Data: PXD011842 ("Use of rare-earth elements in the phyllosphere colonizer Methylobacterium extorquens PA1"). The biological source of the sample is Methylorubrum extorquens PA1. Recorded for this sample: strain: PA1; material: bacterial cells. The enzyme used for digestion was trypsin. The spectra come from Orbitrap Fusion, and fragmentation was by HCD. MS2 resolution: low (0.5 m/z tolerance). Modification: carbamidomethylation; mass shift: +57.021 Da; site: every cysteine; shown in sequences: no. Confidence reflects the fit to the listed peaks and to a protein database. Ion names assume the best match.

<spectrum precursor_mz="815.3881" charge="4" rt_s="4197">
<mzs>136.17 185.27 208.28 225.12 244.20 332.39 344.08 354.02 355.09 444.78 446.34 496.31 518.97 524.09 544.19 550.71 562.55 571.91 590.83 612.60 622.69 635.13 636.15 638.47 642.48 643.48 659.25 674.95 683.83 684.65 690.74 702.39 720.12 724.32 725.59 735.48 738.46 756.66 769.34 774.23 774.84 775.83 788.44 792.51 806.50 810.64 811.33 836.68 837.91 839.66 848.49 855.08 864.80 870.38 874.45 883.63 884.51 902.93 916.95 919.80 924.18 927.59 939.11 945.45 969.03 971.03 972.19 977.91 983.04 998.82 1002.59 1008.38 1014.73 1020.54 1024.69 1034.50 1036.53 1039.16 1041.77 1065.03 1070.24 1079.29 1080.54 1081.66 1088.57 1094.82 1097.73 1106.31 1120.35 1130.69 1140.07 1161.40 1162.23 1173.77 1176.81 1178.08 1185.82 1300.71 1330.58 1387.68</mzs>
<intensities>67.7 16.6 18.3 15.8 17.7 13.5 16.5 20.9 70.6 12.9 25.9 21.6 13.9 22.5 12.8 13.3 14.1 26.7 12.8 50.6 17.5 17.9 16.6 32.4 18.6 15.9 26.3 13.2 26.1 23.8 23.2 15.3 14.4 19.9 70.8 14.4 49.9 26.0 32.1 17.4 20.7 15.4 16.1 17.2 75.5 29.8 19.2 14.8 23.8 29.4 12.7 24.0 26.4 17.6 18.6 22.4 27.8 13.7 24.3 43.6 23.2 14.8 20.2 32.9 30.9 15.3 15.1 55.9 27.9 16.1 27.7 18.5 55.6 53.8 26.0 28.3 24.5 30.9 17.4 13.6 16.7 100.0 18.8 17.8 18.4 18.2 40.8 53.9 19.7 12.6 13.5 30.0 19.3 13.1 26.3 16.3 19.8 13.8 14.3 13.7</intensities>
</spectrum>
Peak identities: 1079.29 -> b18 2+, 806.50 -> b7, 725.59 -> y7, 136.17 -> immonium Y, 977.91 -> y17 2+, 1106.31 -> y19 2+, 612.60 -> y6, 919.80 -> b8 or y16 2+, 945.45 -> y24 3+, 1002.59 -> y9, 659.25 -> b6, 1176.81 -> b10 or b20-H2O 2+, 496.31 -> b5, 1185.82 -> b20 2+, 1041.77 -> y18 2+, 788.44 -> b7-H2O
Call: ESHAAYFLQEQDMTRYDAVNYISHGIAK as its M+1 isotope
Match confidence: 50%
Other contenders: ESHAAYFLQEQDMTRYDAVN(deam)YISHGIAK, 25%
Measured neutral mass: 3257.523 Da (M+1 peak)